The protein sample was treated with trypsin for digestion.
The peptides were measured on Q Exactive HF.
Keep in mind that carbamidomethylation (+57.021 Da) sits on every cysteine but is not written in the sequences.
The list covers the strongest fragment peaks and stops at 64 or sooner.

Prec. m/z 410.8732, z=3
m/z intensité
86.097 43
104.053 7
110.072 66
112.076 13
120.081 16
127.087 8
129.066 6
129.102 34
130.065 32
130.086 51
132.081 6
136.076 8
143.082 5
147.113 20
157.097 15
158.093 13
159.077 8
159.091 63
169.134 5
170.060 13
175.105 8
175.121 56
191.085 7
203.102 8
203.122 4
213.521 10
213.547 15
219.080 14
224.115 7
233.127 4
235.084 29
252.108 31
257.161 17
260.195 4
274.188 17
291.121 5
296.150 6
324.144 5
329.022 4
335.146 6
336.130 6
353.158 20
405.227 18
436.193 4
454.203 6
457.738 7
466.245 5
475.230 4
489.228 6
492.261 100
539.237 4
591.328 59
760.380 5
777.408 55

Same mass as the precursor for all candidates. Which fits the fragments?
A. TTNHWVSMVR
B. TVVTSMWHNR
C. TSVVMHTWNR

A, which is TTNHWVSMVR. Matched b and y fragment ions: 9 for A, 1 for B and 1 for C.

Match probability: 0.99
Ions assigned:
ion	m/z
y1	175.121
y2	274.188
y3	405.227
y4	492.261
y5	591.328
y6	777.408
y7++	457.738
b2	203.102
b4	454.203
y1-NH3	158.093
y2-NH3	257.161
y4-NH3	475.230
y6-NH3	760.380
b4-H2O	436.193
a2	175.105
int SM-CO	191.085
int SM	219.080
int NH-CO	224.115
int NH	252.108
int HW-CO	296.150
int HW	324.144
int TNH-H2O	335.146
int TNH	353.158
int TNHW	539.237
imm M	104.053
imm H	110.072
imm W	159.091